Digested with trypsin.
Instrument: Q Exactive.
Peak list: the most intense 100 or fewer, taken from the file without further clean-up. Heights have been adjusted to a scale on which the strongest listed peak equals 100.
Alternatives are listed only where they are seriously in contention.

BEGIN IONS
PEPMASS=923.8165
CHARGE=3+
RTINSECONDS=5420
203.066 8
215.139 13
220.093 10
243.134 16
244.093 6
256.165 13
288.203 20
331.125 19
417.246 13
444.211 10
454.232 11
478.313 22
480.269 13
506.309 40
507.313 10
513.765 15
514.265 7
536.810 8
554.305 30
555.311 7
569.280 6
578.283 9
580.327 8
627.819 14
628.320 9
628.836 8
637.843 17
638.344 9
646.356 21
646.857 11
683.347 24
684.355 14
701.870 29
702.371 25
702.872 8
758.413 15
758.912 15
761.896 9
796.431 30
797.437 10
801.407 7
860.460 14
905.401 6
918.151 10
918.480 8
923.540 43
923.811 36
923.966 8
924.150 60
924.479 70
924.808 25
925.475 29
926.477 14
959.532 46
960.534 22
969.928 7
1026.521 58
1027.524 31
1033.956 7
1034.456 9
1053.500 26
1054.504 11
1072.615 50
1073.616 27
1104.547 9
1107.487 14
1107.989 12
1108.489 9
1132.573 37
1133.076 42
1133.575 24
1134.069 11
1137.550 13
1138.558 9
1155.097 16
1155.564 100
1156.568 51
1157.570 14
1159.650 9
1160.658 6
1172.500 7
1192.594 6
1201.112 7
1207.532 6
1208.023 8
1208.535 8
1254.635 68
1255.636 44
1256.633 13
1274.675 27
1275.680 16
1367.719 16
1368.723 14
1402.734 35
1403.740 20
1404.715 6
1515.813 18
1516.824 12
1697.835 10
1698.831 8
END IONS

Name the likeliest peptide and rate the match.
LAALHPQEVISDQLVETELEHEIR (99%)

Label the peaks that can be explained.
int(SD)	203.066
int(EL-CO)	215.139
int(EL)	243.134
int(DQ)	244.093
b3+	256.165
y2+	288.203
int(SDQ)	331.125
y3+	417.246
int(ISDQ)	444.211
y7-H2O++	454.232
a5+	478.313
b9++	480.269
b5+	506.309
b5+ iso1	507.313
y8++	513.765
y8++ iso1	514.265
b10++	536.810
y4+	554.305
y4+ iso1	555.311
y9-H2O++	569.280
y9++	578.283
b11++	580.327
y10++	627.819
y10++ iso1	628.320
b12-H2O++	628.836
b12++	637.843
b12++ iso1	638.344
y5+	683.347
y5+ iso1	684.355
b13++	701.870
b13++ iso1	702.371
b13++ iso2	702.872
b14++	758.413
b14++ iso1	758.912
y6+	796.431
y6+ iso1	797.437
b8+	860.460
precursor-NH3+++	918.151
precursor-NH3+++ iso1	918.480
b9+	959.532
b9+ iso1	960.534
y8+	1026.521
y8+ iso1	1027.524
b10+	1072.615
b10+ iso1	1073.616
y19++	1132.573
y19++ iso1	1133.076
y19++ iso2	1133.575
y19++ iso3	1134.069
y9-H2O+	1137.550
y9-H2O+ iso1	1138.558
y9+	1155.564
y9+ iso1	1156.568
y9+ iso2	1157.570
b11+	1159.650
b11+ iso1	1160.658
y20-NH3++	1192.594
y20++	1201.112
y10+	1254.635
y10+ iso1	1255.636
y10+ iso2	1256.633
b12+	1274.675
b12+ iso1	1275.680
y11+	1367.719
y11+ iso1	1368.723
b13+	1402.734
b13+ iso1	1403.740
b14+	1515.813
b14+ iso1	1516.824
y14+	1697.835
y14+ iso1	1698.831

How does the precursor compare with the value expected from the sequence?
Error in ppm: -2.5 (calculated m/z 923.8188).

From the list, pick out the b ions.
b3, b5, b8, b9, b10, b11, b12, b13 and b14.